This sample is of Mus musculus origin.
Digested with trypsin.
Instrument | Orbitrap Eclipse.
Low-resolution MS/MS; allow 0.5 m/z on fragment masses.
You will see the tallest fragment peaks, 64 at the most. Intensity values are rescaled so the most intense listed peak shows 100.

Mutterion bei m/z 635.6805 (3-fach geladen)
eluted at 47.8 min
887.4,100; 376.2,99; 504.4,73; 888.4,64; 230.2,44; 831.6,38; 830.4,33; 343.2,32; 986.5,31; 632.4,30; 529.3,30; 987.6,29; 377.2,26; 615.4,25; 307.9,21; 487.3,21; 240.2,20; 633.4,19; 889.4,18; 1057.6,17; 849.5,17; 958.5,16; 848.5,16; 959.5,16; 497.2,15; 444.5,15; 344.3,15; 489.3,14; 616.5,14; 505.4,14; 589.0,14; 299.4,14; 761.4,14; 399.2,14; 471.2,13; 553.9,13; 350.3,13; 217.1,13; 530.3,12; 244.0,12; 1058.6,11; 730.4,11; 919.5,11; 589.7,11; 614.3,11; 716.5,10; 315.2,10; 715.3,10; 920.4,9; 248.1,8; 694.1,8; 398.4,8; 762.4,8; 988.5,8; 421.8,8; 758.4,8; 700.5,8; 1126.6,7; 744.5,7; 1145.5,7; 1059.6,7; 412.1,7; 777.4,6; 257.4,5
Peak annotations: 315.2 is a1+; 343.2 is b1+; 376.2 is y1+; 377.2 is y1+ M+1; 487.3 is y2-NH3+; 504.4 is y2+; 505.4 is y2+ M+1; 529.3 is b2+ or b7++; 615.4 is y3-NH3+; 632.4 is y3+; 715.3 is b3+; 744.5 is y4-NH3+; 761.4 is y4+; 762.4 is y4+ M+1; 830.4 is b4+; 848.5 is y5+; 887.4 is b5+; 888.4 is b5+ M+1; 919.5 is y6+; 986.5 is b6+; 1057.6 is b7+; 1058.6 is b7+ M+1; 1126.6 is b8-H2O+
Best match: (+229.16)-LWWDGVASEQQK(+229.16)
Confidence: very strong
Modifications: a TMT 6/10/11-plex tag on the N-terminus and a TMT 6/10/11-plex tag on K12
Elemental formula: C82[13C]8H135N19[15N]2O24
Precursor error: -0.1 ppm
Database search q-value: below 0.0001